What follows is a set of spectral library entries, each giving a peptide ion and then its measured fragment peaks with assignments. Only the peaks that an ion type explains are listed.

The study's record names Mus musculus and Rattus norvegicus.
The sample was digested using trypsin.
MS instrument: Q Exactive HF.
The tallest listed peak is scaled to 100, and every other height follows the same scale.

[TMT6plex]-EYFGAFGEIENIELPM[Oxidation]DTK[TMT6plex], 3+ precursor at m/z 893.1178
120.080 67 imm F
136.075 21 imm Y
230.169 100 whole tag
331.215 32 a1
357.174 19 internal IEN
359.211 54 b1
376.273 56 y1
386.722 11 y5-CH4SO++
418.721 62 y5++
477.320 59 y2
522.273 31 b2
592.347 33 y3
669.341 29 b3
726.362 65 b4
769.403 28 a5
772.435 92 y5-CH4SO
797.398 79 b5
836.435 84 y5
944.463 27 b6
1078.549 27 y7
1130.534 88 b8
1243.614 25 b9
1486.693 19 b11
Confidence in the match: 0.99

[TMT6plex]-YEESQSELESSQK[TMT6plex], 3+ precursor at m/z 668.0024
199.070 23 internal ES-H2O
215.138 11 internal EL-CO
217.081 18 internal ES
230.169 100 whole tag
243.132 13 internal EL
365.236 15 a1
376.273 78 y1
393.231 33 b1
487.305 17 y2-NH3
494.278 14 a2
504.331 39 y2
522.273 49 b2
591.363 46 y3
623.320 21 a3
651.315 54 b3
678.395 72 y4
720.335 19 b4-H2O
738.346 33 b4
807.437 42 y5
866.404 39 b5
920.521 14 y6
935.426 21 b6-H2O
953.432 15 b6
1082.479 69 b7
1195.561 13 b8
Confidence in the match: 0.99